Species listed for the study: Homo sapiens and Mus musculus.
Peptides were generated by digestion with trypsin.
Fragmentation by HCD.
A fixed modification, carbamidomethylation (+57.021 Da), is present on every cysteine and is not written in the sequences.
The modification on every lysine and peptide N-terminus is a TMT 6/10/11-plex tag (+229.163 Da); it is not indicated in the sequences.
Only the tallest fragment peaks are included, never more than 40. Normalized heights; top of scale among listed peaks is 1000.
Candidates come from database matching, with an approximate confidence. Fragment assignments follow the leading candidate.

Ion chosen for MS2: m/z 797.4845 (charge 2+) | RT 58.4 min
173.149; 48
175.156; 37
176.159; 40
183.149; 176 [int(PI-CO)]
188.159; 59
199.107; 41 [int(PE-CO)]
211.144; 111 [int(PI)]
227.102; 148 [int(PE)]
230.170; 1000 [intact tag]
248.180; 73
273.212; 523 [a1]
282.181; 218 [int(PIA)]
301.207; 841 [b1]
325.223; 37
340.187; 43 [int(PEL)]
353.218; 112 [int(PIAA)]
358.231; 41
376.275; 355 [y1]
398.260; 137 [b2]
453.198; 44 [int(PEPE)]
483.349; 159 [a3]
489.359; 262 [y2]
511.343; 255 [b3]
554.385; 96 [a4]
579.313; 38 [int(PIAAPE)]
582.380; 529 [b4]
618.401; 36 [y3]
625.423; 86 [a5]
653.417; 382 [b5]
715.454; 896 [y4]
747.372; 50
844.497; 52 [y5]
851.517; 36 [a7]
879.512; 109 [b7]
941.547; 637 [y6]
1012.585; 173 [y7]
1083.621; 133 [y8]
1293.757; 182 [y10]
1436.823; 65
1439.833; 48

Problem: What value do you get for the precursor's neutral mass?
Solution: First m/z − 1.00728, then × 2: 1592.954 Da.

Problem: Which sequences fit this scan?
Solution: APIAAPEPELK
Probability correct: 0.99

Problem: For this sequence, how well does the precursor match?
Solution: +0.1 ppm, based on a calculated m/z of 797.4844.